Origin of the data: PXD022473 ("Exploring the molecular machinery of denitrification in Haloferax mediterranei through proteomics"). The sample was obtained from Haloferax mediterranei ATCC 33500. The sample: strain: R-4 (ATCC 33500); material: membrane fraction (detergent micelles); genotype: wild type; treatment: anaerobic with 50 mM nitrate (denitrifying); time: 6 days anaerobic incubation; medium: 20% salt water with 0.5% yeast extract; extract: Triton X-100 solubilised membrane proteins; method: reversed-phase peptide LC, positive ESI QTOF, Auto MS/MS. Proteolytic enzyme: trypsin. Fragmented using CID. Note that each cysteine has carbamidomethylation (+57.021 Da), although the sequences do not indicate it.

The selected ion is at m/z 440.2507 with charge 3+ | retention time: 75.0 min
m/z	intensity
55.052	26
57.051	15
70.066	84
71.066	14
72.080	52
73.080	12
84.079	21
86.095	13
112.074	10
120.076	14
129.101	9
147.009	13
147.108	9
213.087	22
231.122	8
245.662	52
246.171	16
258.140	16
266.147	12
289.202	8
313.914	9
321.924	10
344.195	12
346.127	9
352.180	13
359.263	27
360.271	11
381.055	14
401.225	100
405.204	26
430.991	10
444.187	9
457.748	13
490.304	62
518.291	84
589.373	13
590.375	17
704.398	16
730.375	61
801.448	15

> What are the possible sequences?
KEFLPDVMIVK (prob. 0.99)

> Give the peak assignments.
70.066 is immonium P; 72.080 is immonium V; 84.079 is immonium K-NH3; 86.095 is immonium L/I; 129.101 is y1-H2O; 213.087 is int PD; 258.140 is b2; 344.195 is y6-NH3(2+); 359.263 is y3; 401.225 is y7(2+); 405.204 is b3; 490.304 is y4; 518.291 is b4; 589.373 is y5; 704.398 is y6; 730.375 is b6; 801.448 is y7

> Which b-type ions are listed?
b2, b3, b4 and b6.

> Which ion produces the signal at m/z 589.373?
For m/z 589.373, the assignment is y5: the last 5 residues (VMIVK), charge 1+.